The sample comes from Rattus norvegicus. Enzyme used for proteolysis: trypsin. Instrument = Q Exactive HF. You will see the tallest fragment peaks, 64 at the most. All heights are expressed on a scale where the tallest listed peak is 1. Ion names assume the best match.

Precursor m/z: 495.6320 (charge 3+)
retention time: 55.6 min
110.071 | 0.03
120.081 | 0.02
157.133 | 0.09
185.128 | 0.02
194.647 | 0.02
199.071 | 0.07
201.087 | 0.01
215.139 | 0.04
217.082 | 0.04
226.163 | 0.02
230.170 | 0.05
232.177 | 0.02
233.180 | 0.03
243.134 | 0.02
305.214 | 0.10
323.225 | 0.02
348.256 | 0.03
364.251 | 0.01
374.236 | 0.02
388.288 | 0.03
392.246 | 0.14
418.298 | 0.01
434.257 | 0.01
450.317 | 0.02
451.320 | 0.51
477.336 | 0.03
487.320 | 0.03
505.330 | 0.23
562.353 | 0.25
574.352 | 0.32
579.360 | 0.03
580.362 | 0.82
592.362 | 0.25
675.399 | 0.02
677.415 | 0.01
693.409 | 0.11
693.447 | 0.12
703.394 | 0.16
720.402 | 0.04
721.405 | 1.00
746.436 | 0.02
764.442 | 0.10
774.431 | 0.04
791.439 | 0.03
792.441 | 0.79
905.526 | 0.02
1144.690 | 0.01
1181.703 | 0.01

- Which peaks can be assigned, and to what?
  451.32: y1, 226.16: y1²⁺, 580.36: y2, 693.45: y3, 392.25: b1, 505.33: b2, 592.36: b3, 721.41: b4, 792.44: b5, 905.53: b6, 562.35: y2-H2O, 374.24: y4-NH3²⁺, 487.32: b2-H2O, 574.35: b3-H2O, 703.39: b4-H2O, 774.43: b5-H2O, 364.25: a1, 477.34: a2, 693.41: a4, 764.44: a5, 157.13: int(AI-CO), 185.13: int(AI), 199.07: int(SE-H2O), 201.09: int(EA), 215.14: int(IE-CO), 217.08: int(SE), 243.13: int(IE), 305.21: whole tag

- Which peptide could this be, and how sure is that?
  1. (+304.21)-SLSEAIEK(+304.21): 99%

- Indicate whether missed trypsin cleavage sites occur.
  None present.

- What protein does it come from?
  Similar to CG31653-PA, isoform CRA_a (Bltp3b, A6IFS5), residues 259 to 266.